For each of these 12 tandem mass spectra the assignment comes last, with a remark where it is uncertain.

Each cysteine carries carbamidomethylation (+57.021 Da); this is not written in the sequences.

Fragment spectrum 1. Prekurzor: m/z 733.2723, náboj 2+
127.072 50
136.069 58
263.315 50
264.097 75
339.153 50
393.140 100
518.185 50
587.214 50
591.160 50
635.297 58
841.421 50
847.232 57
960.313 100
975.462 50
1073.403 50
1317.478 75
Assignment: CS[Phospho]EFGDAIIENM
Match probability: 90%
Molecular formula: C57H89N14O25PS2
Calculated mass: 1464.5302 Da
Backbone bonds with an ion: 4 of 11
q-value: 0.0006
Observed mass: 1464.530 Da
Peak annotations:
264.097  y2
393.140  y3
847.232  b7
960.313  b8
1073.403  b9

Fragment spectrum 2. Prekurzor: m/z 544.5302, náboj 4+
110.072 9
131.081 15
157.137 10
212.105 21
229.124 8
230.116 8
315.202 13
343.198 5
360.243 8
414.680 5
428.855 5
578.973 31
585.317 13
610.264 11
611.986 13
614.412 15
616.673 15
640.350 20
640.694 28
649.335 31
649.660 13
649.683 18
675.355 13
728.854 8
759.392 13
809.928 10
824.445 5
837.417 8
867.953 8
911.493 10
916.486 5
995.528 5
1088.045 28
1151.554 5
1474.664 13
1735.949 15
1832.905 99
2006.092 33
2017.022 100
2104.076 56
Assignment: ASAIVT[Phospho]NRGGRTCHAAIIAR
Match probability: 60%
Alternatives: ASAIVTNRGGRT[Phospho]CHAAIIAR (confidence 25%)
Positional isomers that this scan does not fully resolve.
Observed mass: 2174.092 Da
Peak annotations for the leading candidate:
911.493  y8
1832.905  y16
649.335  y17+++
2017.022  y18
2104.076  y19
230.116  b3
343.198  b4
995.528  y9-NH3
867.953  y16-H3PO4++
2006.092  y19-H3PO4
212.105  b3-H2O
916.486  b18-H3PO4++
131.081  a2
315.202  a4
110.072  imm(H)

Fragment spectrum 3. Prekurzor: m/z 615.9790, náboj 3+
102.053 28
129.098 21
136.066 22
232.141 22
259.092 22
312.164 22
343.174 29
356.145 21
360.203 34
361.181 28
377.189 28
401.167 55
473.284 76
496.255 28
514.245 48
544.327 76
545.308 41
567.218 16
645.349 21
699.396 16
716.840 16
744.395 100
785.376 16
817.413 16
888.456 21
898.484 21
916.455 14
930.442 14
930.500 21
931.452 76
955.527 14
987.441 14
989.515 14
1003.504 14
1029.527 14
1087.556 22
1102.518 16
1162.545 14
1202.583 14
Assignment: DTTTIIDGVGEEAAIQGR
Match probability: 90%
Molecular formula: C76H128N22O31
Calculated mass: 1844.9116 Da
Backbone bonds with an ion: 8 of 17
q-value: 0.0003
Observed mass: 1844.915 Da
Peak annotations:
232.141  y2
360.203  y3
473.284  y4
544.327  y5
744.395  y7
1029.527  y10
645.349  b6
916.455  b9
1102.518  b11
343.174  y3-NH3
401.167  b4-H2O
514.245  b5-H2O
259.092  internal EE

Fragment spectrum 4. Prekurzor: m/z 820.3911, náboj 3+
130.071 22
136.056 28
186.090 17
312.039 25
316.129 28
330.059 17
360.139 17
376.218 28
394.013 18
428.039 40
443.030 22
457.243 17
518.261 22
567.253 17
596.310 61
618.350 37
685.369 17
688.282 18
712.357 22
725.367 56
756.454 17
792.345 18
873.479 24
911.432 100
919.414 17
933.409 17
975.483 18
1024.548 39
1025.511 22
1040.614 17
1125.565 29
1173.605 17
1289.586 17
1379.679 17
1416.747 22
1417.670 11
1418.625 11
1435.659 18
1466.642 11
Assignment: GPESIGMFGSGQWTIWEGYAASK
Match probability: 60%
Alternatives: anything else (confidence 40%)
Observed mass: 2458.151 Da
Peak annotations:
376.218  y4
596.310  y6
911.432  y8
1125.565  y10
1435.659  b14
1418.625  b14-NH3

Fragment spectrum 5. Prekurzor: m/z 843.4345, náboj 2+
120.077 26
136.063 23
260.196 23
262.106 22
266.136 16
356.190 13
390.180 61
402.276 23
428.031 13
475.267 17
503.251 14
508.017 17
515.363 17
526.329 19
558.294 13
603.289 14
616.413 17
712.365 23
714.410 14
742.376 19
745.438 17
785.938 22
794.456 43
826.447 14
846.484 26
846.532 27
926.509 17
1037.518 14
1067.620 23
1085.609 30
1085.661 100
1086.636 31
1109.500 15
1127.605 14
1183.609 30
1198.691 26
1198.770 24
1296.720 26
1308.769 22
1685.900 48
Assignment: FNQIGS[Phospho]LTETLAAIK
Match probability: 65%
Alternatives: FNQIGSLT[Phospho]ETLAAIK (confidence 30%)
Positional isomers that this scan does not fully resolve.
Observed mass: 1684.854 Da
Peak annotations for the leading candidate:
260.196  y2
402.276  y4
515.363  y5
616.413  y6
745.438  y7
846.484  y8
1183.609  y11
390.180  b3
1085.609  y11-H3PO4
1198.691  y12-H3PO4
742.376  b7-H3PO4
794.456  precursor-H3PO4++

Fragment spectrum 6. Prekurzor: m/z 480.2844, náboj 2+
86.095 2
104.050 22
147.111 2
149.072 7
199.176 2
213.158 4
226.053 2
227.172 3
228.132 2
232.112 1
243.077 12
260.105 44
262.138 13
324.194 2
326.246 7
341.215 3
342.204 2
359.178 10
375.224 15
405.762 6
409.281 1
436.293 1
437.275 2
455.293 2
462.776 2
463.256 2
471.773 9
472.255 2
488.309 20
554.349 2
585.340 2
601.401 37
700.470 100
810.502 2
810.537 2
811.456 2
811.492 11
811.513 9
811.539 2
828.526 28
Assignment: MQVILLDK
Match probability: 99%
Molecular formula: C43H78N10O12S
Calculated mass: 958.5521 Da
Backbone bonds with an ion: 7 of 7
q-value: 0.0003
Observed mass: 958.554 Da
Peak annotations:
147.111  y1
262.138  y2
375.224  y3
488.309  y4
601.401  y5
700.470  y6
828.526  y7
260.105  b2
359.178  b3
472.255  b4
585.340  b5
810.502  y7-H2O
811.492  y7-NH3
405.762  y7-H2O++
243.077  b2-NH3
232.112  a2
471.773  precursor-NH3++
213.158  internal VI
228.132  internal QV
326.246  internal VIL
342.204  internal LLD
86.095  imm(L/I)
104.050  imm(M)

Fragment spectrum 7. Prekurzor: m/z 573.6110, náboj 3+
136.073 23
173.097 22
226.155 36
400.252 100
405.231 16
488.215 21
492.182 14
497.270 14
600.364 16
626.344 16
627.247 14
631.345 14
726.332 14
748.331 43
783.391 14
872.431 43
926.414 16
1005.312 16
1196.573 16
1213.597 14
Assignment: KPM[Oxidation]DPYVVEEDPGVK
Match probability: 90%
Molecular formula: C76H119N17O26S
Calculated mass: 1717.8233 Da
Backbone bonds with an ion: 5 of 14
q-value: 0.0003
Observed mass: 1717.811 Da
Peak annotations:
400.252  y4
872.431  y8
226.155  b2
488.215  b4
748.331  b6
497.270  y5-H2O
1213.597  y11-H2O
136.073  imm(Y)

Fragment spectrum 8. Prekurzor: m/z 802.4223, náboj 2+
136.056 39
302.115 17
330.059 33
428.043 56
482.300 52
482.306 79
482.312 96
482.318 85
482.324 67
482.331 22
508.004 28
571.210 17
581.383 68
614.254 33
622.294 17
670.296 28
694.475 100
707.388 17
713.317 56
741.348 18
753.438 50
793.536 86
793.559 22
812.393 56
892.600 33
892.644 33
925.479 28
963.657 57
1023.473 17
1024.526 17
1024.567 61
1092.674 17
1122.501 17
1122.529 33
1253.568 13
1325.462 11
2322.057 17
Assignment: ASGT[Phospho]DEAVVLVPPIR
Match probability: 65%
Alternatives: AS[Phospho]GTDEAVVLVPPIR (confidence 35%)
Positional isomers that this scan does not fully resolve.
Observed mass: 1602.830 Da
Peak annotations for the leading candidate:
482.306  y4
581.383  y5
793.536  y7
892.600  y8
482.318  y9++
1092.674  y10
1122.501  b11
713.317  b8-H3PO4
1024.526  b11-H3PO4

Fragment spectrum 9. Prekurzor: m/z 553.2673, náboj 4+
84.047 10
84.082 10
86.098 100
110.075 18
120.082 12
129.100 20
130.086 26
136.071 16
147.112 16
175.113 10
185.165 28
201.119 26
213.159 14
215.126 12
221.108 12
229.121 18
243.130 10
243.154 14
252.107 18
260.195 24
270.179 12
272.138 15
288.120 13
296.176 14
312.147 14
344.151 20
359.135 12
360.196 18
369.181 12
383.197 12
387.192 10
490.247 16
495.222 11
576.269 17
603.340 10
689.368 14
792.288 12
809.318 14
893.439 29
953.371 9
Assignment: VLESAIANAEHNDGADIDDLK
Match probability: 90%
Molecular formula: C92H148N26O37
Calculated mass: 2209.0499 Da
Backbone bonds with an ion: 5 of 20
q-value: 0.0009
Observed mass: 2209.040 Da
Peak annotations:
147.112  y1
260.195  y2
490.247  y4
603.340  y5
213.159  b2
129.100  y1-H2O
130.086  y1-NH3
185.165  a2
288.120  internal ESA
86.098  imm(L/I)

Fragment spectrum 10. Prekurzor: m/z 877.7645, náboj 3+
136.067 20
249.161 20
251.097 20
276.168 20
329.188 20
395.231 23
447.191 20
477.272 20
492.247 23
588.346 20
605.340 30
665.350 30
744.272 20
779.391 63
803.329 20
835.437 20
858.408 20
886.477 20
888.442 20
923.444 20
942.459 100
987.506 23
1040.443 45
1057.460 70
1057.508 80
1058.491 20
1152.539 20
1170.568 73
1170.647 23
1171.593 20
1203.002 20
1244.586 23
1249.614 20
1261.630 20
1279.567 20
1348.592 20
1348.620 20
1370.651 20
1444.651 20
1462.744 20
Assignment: LYTQVYSGYGESLIDYNFNQTR
Match probability: 90%
Molecular formula: C119H171N29O39
Calculated mass: 2630.2289 Da
Backbone bonds with an ion: 9 of 21
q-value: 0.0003
Observed mass: 2630.272 Da
Peak annotations:
276.168  y2
665.350  y5
779.391  y6
942.459  y7
1057.460  y8
1170.568  y9
1370.651  y11
605.340  b5
1348.592  b12
1040.443  y8-NH3
1152.539  y9-H2O
923.444  y16-H2O++
1057.508  b9-H2O
1058.491  b9-NH3
1444.651  b13-NH3
249.161  a2
492.247  internal YTQV

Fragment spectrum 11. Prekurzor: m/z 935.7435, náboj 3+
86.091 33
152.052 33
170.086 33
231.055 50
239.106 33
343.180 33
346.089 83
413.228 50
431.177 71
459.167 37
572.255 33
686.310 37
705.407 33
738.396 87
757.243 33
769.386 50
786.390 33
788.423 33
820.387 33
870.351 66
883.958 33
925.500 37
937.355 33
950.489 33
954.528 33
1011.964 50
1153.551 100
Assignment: DDDILILTADHGCDPT[Phospho]WTGTDHTR
Match probability: 55%
Alternatives: DDDILILTADHGCDPTWT[Phospho]GTDHTR (confidence 30%); anything else (confidence 15%)
Positional isomers that this scan does not fully resolve.
Observed mass: 2804.209 Da
Peak annotations for the leading candidate:
413.228  y3
686.310  y6
346.089  b3
459.167  b4
572.255  b5
1153.551  y10-H3PO4
431.177  a4

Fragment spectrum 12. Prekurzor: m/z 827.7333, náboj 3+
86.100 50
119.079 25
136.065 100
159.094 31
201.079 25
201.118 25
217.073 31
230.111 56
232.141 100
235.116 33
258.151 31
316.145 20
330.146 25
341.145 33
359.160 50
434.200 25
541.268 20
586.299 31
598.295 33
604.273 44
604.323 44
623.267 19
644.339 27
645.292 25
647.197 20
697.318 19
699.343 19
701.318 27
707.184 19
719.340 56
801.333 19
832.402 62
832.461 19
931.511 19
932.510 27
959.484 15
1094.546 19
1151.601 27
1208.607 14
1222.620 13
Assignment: TQEWVTQGLSEAGYVIDAVSDGR
Match probability: 90%
Molecular formula: C107H165N29O39
Calculated mass: 2480.1819 Da
Backbone bonds with an ion: 8 of 22
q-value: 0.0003
Observed mass: 2480.178 Da
Peak annotations:
232.141  y2
434.200  y4
719.340  y7
832.402  y8
1094.546  y10
1222.620  y12
230.111  b2
359.160  b3
330.146  y3-NH3
586.299  y6-H2O
701.318  y7-H2O
341.145  b3-H2O
159.094  imm(W)

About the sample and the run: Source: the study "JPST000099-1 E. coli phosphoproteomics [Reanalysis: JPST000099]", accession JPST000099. This one is from Escherichia coli. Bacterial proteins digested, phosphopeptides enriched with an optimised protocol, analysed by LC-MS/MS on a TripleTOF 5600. Digest: trypsin. Instrument used: TripleTOF 5600.